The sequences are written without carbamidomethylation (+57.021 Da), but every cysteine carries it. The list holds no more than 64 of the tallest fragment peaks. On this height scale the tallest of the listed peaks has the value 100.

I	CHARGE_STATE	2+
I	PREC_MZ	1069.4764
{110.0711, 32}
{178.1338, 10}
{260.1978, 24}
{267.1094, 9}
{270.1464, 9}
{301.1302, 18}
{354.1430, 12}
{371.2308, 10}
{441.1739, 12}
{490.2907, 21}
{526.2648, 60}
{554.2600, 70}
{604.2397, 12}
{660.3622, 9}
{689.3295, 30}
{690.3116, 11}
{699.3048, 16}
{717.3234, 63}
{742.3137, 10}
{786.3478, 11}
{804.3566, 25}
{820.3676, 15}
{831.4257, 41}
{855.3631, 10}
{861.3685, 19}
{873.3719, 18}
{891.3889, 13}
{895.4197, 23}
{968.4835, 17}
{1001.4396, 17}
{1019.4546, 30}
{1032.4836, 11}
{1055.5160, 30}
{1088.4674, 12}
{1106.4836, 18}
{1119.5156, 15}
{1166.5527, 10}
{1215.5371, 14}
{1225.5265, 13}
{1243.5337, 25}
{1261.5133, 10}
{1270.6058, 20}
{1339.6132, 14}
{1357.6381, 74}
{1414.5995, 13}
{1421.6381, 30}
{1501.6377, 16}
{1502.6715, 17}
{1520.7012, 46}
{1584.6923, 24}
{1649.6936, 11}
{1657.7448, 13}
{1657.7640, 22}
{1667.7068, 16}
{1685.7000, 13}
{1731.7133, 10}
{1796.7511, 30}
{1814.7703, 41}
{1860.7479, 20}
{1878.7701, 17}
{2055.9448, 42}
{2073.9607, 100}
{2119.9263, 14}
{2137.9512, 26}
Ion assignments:
y2 +LK	260.1978
y4 +TE	490.2907
y8	895.4197
y9 +H	1032.4836
y10 +S	1119.5156
y13 +SSQ	1421.6381
y14 +Y	1584.6923
b5	554.2600
b6 +Y	717.3234
b7 +S	804.3566
b8 +S	891.3889
b9 +Q	1019.4546
b10 +S	1106.4836
b11 +H	1243.5337
b13 +GN	1414.5995
b14 +S	1501.6377
b17 +M(ox)TE	1878.7701
y3-H2O	371.2308
y6-CH4SO	660.3622
y8-CH4SO	831.4257
y9-CH4SO	968.4835
y10-CH4SO	1055.5160
y12-CH4SO	1270.6058
y13-CH4SO	1357.6381
y14-CH4SO	1520.7012
y15-CH4SO	1657.7640
b3-H2O	270.1464
b6-H2O	699.3048
b7-H2O	786.3478
b8-H2O	873.3719
b9-H2O	1001.4396
b10-H2O	1088.4674
b11-H2O	1225.5265
b14-H2O 2+	742.3137
b16-H2O	1731.7133
b17-CH4SO	1814.7703
b17-H2O	1860.7479
a5	526.2648
a6	689.3295
a11	1215.5371
prec	2137.9512
internal EH	267.1094
internal HY	301.1302
internal SEH	354.1430
internal SSEH	441.1739
imm H	110.0711
Peptide call: LSSEHYSSQSHGNSM(ox)TELK
Reliability: 0.99
Lower-ranked matches: none
Molecular formula: C87H136N26O35S | Mass error: +0.0 ppm | Share of listed intensity explained: 75% | Bonds covered: 11 of 18 | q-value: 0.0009 | From protein: AF4/FMR2 family member 4 (AFF4, Q9UHB7) | Position in protein: 270-288 | Neutral mass: 2136.938 Da

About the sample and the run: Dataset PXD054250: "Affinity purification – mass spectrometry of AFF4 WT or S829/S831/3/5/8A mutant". The specimen is from Homo sapiens. Sample conditions: strain: HEK293T; material: cells; treatment: insulin; dose: 100 nM; time: 30 min; extract: anti-FLAG immunoprecipitation. Digestion: trypsin. Spectra from Orbitrap Fusion Lumos. Where isotope peaks gave a fragment's charge, it was converted to its singly charged m/z.